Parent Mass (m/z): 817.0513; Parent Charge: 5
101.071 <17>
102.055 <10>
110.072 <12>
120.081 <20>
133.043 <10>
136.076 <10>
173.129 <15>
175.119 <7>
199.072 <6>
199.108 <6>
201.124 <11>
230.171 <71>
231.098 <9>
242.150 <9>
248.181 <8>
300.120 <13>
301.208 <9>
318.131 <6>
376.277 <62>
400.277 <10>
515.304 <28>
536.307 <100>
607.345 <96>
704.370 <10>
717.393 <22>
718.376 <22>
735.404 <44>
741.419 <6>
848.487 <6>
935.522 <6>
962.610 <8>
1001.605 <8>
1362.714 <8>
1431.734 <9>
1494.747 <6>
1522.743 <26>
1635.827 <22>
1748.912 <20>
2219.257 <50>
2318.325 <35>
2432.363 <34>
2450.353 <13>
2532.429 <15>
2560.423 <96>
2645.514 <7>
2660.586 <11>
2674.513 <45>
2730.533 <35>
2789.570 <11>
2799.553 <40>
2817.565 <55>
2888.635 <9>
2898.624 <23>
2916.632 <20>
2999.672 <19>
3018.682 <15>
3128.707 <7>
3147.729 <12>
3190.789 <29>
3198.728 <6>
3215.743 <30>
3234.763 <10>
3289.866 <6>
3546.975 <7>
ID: [TMT6plex]-AVN[Deamidated]EK[TMT6plex]SC[Carbamidomethyl]NC[Carbamidomethyl]LLLK[TMT6plex]VNQIGSVTESLQAC[Carbamidomethyl]K[TMT6plex] [0.99]
Mods: a TMT 6/10/11-plex tag on the N-terminus, deamidation on N3, a TMT 6/10/11-plex tag on K5, carbamidomethylation on C7, carbamidomethylation on C9, a TMT 6/10/11-plex tag on K13, carbamidomethylation on C27 and a TMT 6/10/11-plex tag on K28
Calculated mass: 4080.2193 Da
Mass error: +0.2 ppm
Bond coverage: 21 of 27
Taxon: Homo sapiens
Measured neutral mass: 4080.220 Da
Residues whose order the peaks leave open: E4-K5, S6-N8, L12-K13, I17-G18, T21-E22
Identified fragments:
101.071 <17> [Q immonium]
102.055 <10> [E immonium]
110.072 <12> [?]
120.081 <20> [?]
133.043 <10> [C(cam) immonium]
136.076 <10> [?]
173.129 <15> [internal-VT-CO]
175.119 <7> [?]
199.072 <6> [?]
199.108 <6> [?]
201.124 <11> [internal-VT]
230.171 <71> [whole tag]
231.098 <9> [internal-TE]
242.150 <9> [internal-QI]
248.181 <8> [?]
300.120 <13> [internal-TES-H2O]
301.208 <9> [b1]
318.131 <6> [internal-TES]
376.277 <62> [y1]
400.277 <10> [b2]
515.304 <28> [b3]
536.307 <100> [y2]
607.345 <96> [y3]
704.370 <10> [?]
717.393 <22> [y4-H2O]
718.376 <22> [y4-NH3]
735.404 <44> [y4]
741.419 <6> [?]
848.487 <6> [y5]
935.522 <6> [y6]
962.610 <8> [?]
1001.605 <8> [b5]
1362.714 <8> [b8]
1431.734 <9> [?]
1494.747 <6> [a9]
1522.743 <26> [b9]
1635.827 <22> [b10]
1748.912 <20> [b11]
2219.257 <50> [b13]
2318.325 <35> [b14]
2432.363 <34> [b15]
2450.353 <13> [?]
2532.429 <15> [a16]
2560.423 <96> [b16]
2645.514 <7> [?]
2660.586 <11> [?]
2674.513 <45> [?]
2730.533 <35> [b18]
2789.570 <11> [a19]
2799.553 <40> [b19-H2O]
2817.565 <55> [b19]
2888.635 <9> [a20]
2898.624 <23> [b20-H2O]
2916.632 <20> [b20]
2999.672 <19> [b21-H2O]
3018.682 <15> [?]
3128.707 <7> [b22-H2O]
3147.729 <12> [?]
3190.789 <29> [?]
3198.728 <6> [?]
3215.743 <30> [b23-H2O]
3234.763 <10> [?]
3289.866 <6> [?]
3546.975 <7> [?]

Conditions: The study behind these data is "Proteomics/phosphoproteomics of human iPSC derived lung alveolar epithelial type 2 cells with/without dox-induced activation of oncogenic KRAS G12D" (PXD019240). organism=Homo sapiens. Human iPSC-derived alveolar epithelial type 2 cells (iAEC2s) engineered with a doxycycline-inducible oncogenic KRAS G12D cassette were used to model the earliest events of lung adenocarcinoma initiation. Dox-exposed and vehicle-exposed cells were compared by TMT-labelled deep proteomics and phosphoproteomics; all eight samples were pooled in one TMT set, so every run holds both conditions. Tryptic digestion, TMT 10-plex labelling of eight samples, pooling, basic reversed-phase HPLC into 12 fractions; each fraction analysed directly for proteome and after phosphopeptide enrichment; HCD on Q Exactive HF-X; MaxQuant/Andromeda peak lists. Digestion: trypsin. Data were collected on Q Exactive HF-X. Peaks come from MaxQuant's processed lists, in which most multiply charged fragments are given as 1+.